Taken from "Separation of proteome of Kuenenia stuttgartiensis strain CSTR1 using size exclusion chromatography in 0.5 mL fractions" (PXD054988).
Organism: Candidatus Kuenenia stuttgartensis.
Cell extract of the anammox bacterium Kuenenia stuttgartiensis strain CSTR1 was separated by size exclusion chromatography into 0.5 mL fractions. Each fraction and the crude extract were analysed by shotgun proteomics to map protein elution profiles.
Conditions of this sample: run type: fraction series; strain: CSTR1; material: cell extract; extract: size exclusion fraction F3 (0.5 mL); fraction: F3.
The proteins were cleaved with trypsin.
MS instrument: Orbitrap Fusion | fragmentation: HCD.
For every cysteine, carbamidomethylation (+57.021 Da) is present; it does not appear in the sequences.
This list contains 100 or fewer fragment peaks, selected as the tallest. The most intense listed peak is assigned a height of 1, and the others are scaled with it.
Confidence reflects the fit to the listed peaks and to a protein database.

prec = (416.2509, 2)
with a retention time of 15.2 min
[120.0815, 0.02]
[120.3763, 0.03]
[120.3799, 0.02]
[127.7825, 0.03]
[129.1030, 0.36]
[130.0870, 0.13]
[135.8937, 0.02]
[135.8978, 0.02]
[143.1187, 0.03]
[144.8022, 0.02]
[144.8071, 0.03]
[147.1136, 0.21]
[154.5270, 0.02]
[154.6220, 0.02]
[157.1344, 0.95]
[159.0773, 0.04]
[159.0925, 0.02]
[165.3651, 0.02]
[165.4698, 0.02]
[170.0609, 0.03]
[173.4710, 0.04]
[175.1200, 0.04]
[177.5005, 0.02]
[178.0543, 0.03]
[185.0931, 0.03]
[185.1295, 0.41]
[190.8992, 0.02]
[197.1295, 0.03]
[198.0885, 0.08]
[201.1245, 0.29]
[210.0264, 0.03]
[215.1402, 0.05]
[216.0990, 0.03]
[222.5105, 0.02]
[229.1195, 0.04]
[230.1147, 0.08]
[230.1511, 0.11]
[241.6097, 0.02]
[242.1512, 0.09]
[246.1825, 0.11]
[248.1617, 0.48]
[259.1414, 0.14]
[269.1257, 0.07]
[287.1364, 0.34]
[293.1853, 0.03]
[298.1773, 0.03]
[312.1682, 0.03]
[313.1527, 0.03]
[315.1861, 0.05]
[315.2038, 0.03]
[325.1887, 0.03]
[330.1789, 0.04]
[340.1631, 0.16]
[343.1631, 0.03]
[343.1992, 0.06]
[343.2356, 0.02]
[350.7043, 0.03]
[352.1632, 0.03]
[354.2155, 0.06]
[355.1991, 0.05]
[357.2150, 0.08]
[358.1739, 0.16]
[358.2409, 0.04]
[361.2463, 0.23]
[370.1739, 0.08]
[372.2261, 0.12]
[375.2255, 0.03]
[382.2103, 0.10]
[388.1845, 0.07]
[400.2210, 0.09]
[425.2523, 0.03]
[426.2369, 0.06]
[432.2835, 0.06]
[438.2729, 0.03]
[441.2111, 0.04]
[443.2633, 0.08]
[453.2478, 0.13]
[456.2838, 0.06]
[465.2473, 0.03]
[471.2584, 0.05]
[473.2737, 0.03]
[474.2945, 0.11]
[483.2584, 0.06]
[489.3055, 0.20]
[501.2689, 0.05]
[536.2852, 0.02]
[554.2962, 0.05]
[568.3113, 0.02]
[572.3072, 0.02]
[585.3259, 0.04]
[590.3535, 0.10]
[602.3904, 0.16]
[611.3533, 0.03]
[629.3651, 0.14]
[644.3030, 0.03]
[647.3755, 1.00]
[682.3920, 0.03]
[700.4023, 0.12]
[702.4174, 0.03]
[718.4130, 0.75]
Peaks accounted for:
147.1136: y1
248.1617: y2
361.2463: y3
432.2835: y4
489.3055: y5
590.3535: y6
647.3755: y7
718.4130: y8
185.1295: b2
242.1512: b3
343.1992: b4
400.2210: b5
471.2584: b6
129.1030: y1-H2O
130.0870: y1-NH3
230.1511: y2-H2O
343.2356: y3-H2O
629.3651: y7-H2O
315.1861: y7-H2O(2+)
700.4023: y8-H2O
350.7043: y8-H2O(2+)
325.1887: b4-H2O
382.2103: b5-H2O
453.2478: b6-H2O
157.1344: a2
315.2038: a4
372.2261: a5
443.2633: a6
159.0773: int GT
197.1295: int IT-H2O
198.0885: int GTG-H2O
215.1402: int IT
216.0990: int GTG
230.1147: int AGT
287.1364: int AGTG
Likeliest peptide: LAGTGAITK (99%)
Molecular formula: C36H66N10O12
Calculated mass: 830.4862 Da
Precursor error: +1.3 ppm
Share of listed intensity explained: 69%
Backbone bonds with an ion: 8 of 8
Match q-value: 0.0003
Protein: Flagellar motor rotation protein MotB (motB, Q1PWX8)
Residues: 78-86
Neutral mass: 830.487 Da